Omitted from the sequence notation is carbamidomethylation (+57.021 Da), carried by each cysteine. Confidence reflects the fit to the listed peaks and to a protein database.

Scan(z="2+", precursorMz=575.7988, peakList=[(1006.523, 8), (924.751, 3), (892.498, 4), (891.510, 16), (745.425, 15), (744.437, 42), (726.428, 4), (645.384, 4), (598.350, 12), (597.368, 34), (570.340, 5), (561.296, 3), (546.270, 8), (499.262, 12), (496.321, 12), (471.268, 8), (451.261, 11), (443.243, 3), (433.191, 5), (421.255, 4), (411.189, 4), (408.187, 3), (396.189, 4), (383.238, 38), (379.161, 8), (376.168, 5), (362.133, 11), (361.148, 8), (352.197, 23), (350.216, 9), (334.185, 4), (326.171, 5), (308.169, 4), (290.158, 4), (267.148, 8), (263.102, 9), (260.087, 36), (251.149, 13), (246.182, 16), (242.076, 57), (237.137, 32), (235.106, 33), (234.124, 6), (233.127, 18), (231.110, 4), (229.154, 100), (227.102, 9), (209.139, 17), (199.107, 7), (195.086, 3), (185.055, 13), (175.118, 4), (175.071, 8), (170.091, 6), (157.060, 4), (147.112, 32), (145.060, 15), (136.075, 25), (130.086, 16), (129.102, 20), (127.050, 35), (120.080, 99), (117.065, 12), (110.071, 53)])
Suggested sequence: GSDFFTLHVK (99%)
Calculated mass: 1149.5819 Da | Precursor error: +1.0 ppm | Matched intensity: 72% | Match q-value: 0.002 | Measured neutral mass: 1149.583 Da | Order not fixed by the main ion series: G1-S2
Peak labels: 110.071 Imm-H | 117.065 a2+ | 120.080 Imm-F | 127.050 b2-H2O+ | 129.102 y1-H2O+ | 130.086 y1-NH3+ | 145.060 b2+ | 147.112 y1+ | 229.154 y2-NH3+ | 235.106 DF-CO internal | 242.076 b3-H2O+ | 246.182 y2+ | 251.149 LH internal | 260.087 b3+ | 263.102 DF internal | 334.185 TLH-H2O internal | 350.216 LHV internal | 352.197 TLH internal | 383.238 y3+ | 396.189 FFT internal | 451.261 TLHV internal | 496.321 y4+ | 499.262 FTLH internal | 597.368 y5+ | 726.428 y6-H2O+ | 744.437 y6+ | 891.510 y7+ | 1006.523 y8+

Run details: Proteins were subjected to digestion with trypsin. Note that the instrument was Q Exactive. Where isotope peaks gave a fragment's charge, it was converted to its singly charged m/z.